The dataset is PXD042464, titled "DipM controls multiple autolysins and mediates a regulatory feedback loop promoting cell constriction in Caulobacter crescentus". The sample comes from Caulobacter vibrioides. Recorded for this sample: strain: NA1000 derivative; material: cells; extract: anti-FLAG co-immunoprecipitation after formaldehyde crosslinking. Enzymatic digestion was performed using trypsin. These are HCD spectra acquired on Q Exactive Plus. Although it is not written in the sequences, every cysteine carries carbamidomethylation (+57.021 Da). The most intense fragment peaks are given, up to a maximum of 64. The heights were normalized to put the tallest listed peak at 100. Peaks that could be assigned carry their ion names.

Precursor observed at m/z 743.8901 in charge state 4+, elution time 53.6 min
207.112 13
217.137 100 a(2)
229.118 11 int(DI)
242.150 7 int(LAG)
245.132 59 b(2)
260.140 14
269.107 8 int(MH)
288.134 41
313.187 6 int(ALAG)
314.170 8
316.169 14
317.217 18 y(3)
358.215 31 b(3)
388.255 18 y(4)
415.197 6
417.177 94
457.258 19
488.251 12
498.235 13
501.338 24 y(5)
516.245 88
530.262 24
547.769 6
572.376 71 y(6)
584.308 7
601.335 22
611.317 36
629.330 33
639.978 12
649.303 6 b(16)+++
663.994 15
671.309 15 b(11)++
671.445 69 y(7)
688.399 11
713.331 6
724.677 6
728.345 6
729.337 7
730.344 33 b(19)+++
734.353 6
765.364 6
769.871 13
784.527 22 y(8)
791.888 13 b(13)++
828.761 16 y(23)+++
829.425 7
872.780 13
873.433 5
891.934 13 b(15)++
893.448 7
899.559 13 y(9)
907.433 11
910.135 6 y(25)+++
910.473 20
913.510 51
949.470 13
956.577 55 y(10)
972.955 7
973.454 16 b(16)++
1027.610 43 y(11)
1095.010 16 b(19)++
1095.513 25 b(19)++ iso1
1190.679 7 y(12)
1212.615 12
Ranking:
#1 MLLMHSNNREDIKEAYAGDIVALAGLK: 0.99
Chemical formula: C129H214N36O40S2 | Error: +1.8 ppm | Intensity explained: 51% | Bonds covered: 15 of 26 | Protein's organism: Caulobacter vibrioides | Precursor neutral mass: 2971.531 Da